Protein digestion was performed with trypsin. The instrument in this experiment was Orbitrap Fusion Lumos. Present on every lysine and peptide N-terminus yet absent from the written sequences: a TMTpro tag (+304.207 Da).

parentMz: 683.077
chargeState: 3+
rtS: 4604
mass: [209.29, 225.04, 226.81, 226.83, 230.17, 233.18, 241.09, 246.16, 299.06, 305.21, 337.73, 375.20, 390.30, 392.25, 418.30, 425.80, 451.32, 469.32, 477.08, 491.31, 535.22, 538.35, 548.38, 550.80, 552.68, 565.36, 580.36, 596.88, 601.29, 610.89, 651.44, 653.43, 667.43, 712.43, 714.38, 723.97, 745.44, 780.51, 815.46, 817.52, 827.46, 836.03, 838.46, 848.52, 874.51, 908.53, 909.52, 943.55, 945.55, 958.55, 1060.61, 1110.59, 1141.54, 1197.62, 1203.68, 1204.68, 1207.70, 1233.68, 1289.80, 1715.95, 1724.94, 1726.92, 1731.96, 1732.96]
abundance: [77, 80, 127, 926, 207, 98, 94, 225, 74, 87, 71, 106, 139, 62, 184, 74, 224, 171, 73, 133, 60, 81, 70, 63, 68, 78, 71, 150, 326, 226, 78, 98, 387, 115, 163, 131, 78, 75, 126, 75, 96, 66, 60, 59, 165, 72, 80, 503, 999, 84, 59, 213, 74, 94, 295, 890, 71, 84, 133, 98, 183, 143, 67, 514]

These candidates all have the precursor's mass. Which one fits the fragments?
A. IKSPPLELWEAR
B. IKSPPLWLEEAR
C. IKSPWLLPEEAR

Answer: C (IKSPWLLPEEAR). Matched ions (b and y): 8 for A, 8 for B and 14 for C.

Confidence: 99%
Annotated peaks:
  246.16 y2
  305.21 tag ion
  375.20 y3
  390.30 a1
  418.30 b1
  425.80 b2^2
  469.32 b3^2
  601.29 y5
  610.89 b5^2
  667.43 b6^2
  714.38 y6
  723.97 b7^2
  815.46 y11^2
  827.46 y7
  1110.59 y9
  1197.62 y10